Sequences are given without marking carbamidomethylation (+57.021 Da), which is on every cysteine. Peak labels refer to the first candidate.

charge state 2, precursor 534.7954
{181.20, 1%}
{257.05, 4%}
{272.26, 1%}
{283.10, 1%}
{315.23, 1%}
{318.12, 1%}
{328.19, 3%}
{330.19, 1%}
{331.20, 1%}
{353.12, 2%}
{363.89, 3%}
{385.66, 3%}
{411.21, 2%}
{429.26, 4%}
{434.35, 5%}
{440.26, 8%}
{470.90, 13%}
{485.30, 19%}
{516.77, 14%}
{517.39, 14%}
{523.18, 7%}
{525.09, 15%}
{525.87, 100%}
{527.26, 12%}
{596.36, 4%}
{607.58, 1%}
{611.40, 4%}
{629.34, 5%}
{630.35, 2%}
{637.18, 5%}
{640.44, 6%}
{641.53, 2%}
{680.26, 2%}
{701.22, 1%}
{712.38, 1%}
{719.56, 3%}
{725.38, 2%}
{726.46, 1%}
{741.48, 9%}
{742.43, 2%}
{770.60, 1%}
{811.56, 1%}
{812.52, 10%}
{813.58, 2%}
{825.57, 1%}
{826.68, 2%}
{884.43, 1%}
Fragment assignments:
525.87 precursor-H2O²⁺
470.90 y9²⁺
527.26 y5
812.52 y8
741.48 y7
440.26 y4
640.44 y6
629.34 b7
429.26 b5
257.05 b3
611.40 b7-H2O
328.19 b4
411.21 b5-H2O
813.58 y8+i
641.53 y6+i
630.35 b7+i
742.43 y7+i
Interpretation: GAQATLSSTTK(+4)
How sure: very high, 99%
Other candidates: none close
Monoisotopic mass: 1067.5761 Da | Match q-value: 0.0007 | Order not fixed by the main ion series: G1-A2, S8-K11

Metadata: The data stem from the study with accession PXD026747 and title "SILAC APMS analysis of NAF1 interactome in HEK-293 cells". The origin of the sample is Homo sapiens. Affinity purification of GFP-tagged H/ACA RNP proteins (NAF1, NHP2, GAR1) from inducible HEK293 cells with SILAC labelling against control cells without the tagged protein. The aim is to map the interactome and the assembly intermediates of box H/ACA RNPs. Conditions of this sample: strain: Flp-In T-REx 293; material: cells; time: 3 h induction. The proteins underwent trypsin digestion. Acquisition was done on LTQ Orbitrap Elite. Low-resolution MS/MS; allow 0.5 m/z on fragment masses.